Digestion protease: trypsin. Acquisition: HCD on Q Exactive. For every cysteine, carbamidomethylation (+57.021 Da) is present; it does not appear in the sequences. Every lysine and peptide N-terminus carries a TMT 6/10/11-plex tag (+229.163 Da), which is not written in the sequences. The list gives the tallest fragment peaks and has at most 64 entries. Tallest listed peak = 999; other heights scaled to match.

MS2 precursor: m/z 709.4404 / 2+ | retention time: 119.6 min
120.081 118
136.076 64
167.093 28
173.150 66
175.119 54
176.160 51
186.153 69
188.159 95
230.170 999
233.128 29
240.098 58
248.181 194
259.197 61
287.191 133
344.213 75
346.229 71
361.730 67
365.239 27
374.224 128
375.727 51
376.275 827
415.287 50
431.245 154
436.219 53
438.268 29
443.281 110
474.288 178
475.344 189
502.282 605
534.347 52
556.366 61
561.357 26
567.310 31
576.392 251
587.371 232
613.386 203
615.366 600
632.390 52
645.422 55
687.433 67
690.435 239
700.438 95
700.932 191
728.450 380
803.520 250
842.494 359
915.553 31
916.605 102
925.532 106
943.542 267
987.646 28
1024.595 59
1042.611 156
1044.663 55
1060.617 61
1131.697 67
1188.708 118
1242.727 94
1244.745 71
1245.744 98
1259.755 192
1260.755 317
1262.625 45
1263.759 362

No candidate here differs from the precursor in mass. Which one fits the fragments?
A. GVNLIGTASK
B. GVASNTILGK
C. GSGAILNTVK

GSGAILNTVK, labeled C.

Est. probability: 0.99
Matched peaks: 230.170 (intact tag); 259.197 (a1); 287.191 (b1); 346.229 (a2); 374.224 (b2); 376.275 (y1); 431.245 (b3); 474.288 (a4); 475.344 (y2); 502.282 (b4); 576.392 (y3); 587.371 (a5); 615.366 (b5); 690.435 (y4); 700.438 (p-H2O++); 700.932 (p-NH3++); 728.450 (b6); 803.520 (y5); 842.494 (b7); 916.605 (y6); 925.532 (b8-H2O); 943.542 (b8); 987.646 (y7); 1024.595 (b9-H2O); 1042.611 (b9); 1044.663 (y8); 1131.697 (y9)